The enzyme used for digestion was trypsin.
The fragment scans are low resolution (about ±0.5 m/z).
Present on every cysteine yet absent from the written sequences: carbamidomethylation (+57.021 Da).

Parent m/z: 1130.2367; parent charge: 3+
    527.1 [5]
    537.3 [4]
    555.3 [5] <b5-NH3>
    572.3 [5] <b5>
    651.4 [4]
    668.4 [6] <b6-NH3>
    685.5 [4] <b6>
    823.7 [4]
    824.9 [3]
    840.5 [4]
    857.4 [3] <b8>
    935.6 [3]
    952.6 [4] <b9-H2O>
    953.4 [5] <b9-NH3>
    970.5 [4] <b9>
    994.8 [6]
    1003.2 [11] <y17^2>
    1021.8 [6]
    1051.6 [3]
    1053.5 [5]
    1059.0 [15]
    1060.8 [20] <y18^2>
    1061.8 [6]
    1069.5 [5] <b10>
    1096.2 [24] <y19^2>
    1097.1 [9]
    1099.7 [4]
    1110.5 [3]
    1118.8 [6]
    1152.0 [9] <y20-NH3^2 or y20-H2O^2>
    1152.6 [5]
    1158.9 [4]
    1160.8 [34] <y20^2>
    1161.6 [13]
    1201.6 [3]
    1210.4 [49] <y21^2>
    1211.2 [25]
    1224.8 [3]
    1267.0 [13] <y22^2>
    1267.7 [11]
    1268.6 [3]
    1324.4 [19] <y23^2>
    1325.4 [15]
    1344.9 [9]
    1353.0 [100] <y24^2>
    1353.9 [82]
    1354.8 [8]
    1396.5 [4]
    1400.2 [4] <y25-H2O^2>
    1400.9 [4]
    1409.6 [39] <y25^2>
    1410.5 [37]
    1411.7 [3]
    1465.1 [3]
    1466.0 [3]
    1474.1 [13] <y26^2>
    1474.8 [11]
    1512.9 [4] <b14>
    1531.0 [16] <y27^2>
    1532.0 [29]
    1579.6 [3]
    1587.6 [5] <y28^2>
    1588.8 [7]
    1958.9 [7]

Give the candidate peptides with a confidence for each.
1. TNLNEIGDIVEADQDDLDFLKNFLNNPALK, 0.99

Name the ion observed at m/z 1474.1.
At m/z 1474.1: y26^2, corresponding to the last 26 residues (EIGDIVEADQDDLDFLKNFLNNPALK), charge 2+.

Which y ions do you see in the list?
y17, y18, y19, y20, y21, y22, y23, y24, y25, y26, y27 and y28.